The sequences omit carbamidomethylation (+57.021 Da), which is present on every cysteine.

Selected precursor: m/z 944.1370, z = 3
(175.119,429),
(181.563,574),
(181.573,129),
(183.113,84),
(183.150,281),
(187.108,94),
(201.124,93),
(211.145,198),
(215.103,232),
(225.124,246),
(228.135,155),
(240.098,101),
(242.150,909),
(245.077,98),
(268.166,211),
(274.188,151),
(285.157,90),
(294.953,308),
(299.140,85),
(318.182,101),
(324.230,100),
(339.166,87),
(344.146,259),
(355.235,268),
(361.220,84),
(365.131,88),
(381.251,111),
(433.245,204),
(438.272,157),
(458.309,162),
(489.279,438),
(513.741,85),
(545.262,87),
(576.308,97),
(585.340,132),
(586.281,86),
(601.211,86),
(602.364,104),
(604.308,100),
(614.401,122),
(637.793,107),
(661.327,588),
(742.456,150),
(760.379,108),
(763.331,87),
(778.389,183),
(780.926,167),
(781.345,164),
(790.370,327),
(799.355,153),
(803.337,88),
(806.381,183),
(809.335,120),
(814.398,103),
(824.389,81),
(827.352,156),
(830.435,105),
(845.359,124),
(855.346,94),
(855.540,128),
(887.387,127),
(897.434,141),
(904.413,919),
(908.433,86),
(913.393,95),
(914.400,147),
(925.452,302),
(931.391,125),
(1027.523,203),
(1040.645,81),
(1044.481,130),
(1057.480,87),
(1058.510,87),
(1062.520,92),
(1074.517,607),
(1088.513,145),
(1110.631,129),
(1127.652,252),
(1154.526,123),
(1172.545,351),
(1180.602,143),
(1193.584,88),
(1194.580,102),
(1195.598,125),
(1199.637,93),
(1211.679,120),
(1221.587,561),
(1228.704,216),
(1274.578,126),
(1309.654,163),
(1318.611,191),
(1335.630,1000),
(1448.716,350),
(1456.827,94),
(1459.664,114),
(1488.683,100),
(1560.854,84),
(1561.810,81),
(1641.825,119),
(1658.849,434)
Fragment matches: 175.12 y1 +R, 274.19 y2 +V, 361.22 y3 +S, 489.28 y4 +Q, 604.31 y5 +D, 661.33 y6 +G, 790.37 y7 +E, 904.41 y8 +N, 1074.52 y9 +K[Acetyl], 1221.59 y10 +F, 1335.63 y11 +N, 1448.72 y12 +L, 1561.81 y13 +L, 1658.85 y14 +P, 242.15 b2 +IQ, 355.24 b3 +L, 814.40 b8, 1044.48 b10 +TE, 1172.55 b11 +Q, 887.39 y8-NH3, 1318.61 y11-NH3, 1641.83 y14-NH3, 225.12 b2-NH3, 897.43 b9-H2O, 1154.53 b11-H2O, 183.15 internal-PL-CO, 187.11 internal-SV, 211.15 internal-PL, 228.14 internal-LN, 245.08 internal-ED, 285.16 internal-K[Acetyl]N, 318.18 internal-FK[Acetyl], 324.23 internal-PLL, 438.27 internal-PLLN, 585.34 internal-PLLNF
Proposed peptides: {"IQLAGSEDTEQPLLNFK[Acetyl]NEGDQSVR": 0.99}
Formula: C120H192N34O45
Error: +3.9 ppm
Intensity explained: 53%
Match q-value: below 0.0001
Taxon: Saccharomyces cerevisiae
Precursor neutral mass: 2829.389 Da

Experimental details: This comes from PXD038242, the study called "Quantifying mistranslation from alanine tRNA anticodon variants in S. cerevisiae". The sample was obtained from Saccharomyces cerevisiae. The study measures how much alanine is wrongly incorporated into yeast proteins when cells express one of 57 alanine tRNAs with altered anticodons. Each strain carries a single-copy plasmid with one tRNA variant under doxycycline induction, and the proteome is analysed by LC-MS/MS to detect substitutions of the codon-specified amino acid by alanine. Conditions of this sample: material: cells; medium: medium lacking leucine and uracil. The enzyme used for digestion was trypsin. Acquired on Orbitrap Eclipse with HCD.